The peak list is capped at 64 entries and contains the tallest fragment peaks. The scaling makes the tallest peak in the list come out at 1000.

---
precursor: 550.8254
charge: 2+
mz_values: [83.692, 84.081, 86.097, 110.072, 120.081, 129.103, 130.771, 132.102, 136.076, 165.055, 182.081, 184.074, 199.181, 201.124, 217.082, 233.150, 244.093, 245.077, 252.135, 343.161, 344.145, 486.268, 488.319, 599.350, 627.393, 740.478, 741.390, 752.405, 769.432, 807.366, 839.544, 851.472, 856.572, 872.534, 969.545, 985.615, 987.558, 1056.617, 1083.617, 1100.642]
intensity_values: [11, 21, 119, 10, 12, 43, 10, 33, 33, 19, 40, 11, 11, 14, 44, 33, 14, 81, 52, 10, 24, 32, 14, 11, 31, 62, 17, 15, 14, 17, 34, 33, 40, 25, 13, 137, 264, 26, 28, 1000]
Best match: DEVLRRVTL
Conf.: very strong, 99%
Alternatives: none
PTMs: none | Molecular formula: C47H85N15O15 | Intensity explained: 70% | Source protein: GEM-interacting protein (GMIP, Q9P107) | Position in protein: 304-312 | Taxon: Homo sapiens | Neutral mass: 1099.636 Da
Fragment matches: 86.10 [Imm-L/I], 132.10 [y(1)], 217.08 [a(2)], 233.15 [y(2)], 245.08 [b(2)], 344.15 [b(3)], 488.32 [y(4)], 627.39 [y(5)-NH3], 740.48 [y(6)-NH3], 752.41 [b(6)-NH3], 769.43 [b(6)], 839.54 [y(7)-NH3], 851.47 [b(7)-NH3], 856.57 [y(7)], 969.55 [b(8)], 985.62 [y(8)], 1100.64 [precursor]

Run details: The sample under study is from Homo sapiens. Conditions of this sample: material: leukemic blasts; clinical group: acute myeloid leukemia; extract: MHC class I peptides. These are peptides measured without any protease digest. Run on Q Exactive HF.